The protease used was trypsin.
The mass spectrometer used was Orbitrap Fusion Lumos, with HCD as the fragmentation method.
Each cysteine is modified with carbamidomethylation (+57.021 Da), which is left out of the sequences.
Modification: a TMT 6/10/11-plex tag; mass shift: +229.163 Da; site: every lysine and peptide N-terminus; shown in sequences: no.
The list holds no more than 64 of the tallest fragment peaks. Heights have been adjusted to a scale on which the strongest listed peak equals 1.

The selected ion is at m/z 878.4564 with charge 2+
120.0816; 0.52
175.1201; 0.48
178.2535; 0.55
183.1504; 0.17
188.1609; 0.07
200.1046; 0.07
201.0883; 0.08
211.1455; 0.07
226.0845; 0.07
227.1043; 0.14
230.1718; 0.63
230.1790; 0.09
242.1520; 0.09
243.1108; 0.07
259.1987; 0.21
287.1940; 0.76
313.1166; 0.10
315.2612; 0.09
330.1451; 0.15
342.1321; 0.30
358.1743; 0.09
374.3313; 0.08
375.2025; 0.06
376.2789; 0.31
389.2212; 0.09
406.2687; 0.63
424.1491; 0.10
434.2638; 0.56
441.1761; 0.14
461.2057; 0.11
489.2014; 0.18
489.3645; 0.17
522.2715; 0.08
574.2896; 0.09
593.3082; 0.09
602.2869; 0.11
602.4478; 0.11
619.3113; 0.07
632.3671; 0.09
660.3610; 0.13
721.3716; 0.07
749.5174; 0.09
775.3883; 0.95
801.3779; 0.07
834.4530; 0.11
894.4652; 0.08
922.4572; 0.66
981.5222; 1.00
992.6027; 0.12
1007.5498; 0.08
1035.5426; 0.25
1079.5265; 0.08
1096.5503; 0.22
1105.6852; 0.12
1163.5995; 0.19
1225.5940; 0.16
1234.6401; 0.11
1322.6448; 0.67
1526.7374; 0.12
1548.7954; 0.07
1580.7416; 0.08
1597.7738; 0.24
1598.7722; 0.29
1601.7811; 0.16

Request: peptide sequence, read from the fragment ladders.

Charge 2+ and m/z 878.4564 put the neutral mass of the precursor at 1754.898 Da.

The y series is read from the C-terminus and starts from water plus a proton (19.018):
y1 175.1201: +156.1023 = R
y3 375.2025: +200.0824 = possibly A + E (order not shown)
y4 522.2715: +147.0690 = F
y5 593.3082: +71.0367 = A
y6 721.3716: +128.0634 = Q
y7 834.4530: +113.0814 = L/I
y8 981.5222: +147.0692 = F
y9 1096.5503: +115.0281 = D
y10 1225.5940: +129.0437 = E
y11 1322.6448: +97.0508 = P
The gap from the last y ion to the whole peptide (MH+) is 433.26, which corresponds to possibly F + G, after taking off the terminal +229.16 (order not shown)

b-ion ladder, read starting at the N-terminus, from a single proton (1.007):
b1 287.1940: +286.1867 = G with the terminal +229.16
b2 434.2638: +147.0698 = F
b4 660.3610: +226.0972 = possibly E + P (order not shown)
b5 775.3883: +115.0273 = D
b6 922.4572: +147.0689 = F
b7 1035.5426: +113.0854 = L/I
b8 1163.5995: +128.0569 = Q
b9 1234.6401: +71.0406 = A

So far the sequence reads GFPEDFLQAF<gap 200.0824>R, with masses in place of the unread parts. L stands for leucine or isoleucine, which have the same mass.

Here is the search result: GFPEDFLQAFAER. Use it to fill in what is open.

- AE: calculated 200.080, observed 200.0824
Calculated mass 1754.883 Da; observed 1754.898 Da.

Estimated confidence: 0.99
Fragment ions: y1 +R at 175.1201; y3 +AE at 375.2025; y4 +F at 522.2715; y5 +A at 593.3082; y6 +Q at 721.3716; y7 +L at 834.4530; y8 +F at 981.5222; y9 +D at 1096.5503; y10 +E at 1225.5940; y11 +P at 1322.6448; b1 +G at 287.1940; b2 +F at 434.2638; b4 +PE at 660.3610; b5 +D at 775.3883; b6 +F at 922.4572; b7 +L at 1035.5426; b8 +Q at 1163.5995; b9 +A at 1234.6401; y3-NH3 at 358.1743; y9-NH3 at 1079.5265; a1 at 259.1987; a2 at 406.2687; a4 at 632.3671; a6 at 894.4652; a7 at 1007.5498; int QA at 200.1046; int AE at 201.0883; int PE at 227.1043; int LQ at 242.1520; int PED at 342.1321; int FLQ at 389.2212; int FPED at 489.2014; int PEDFL at 602.2869; imm. F at 120.0816; cleaved tag at 230.1718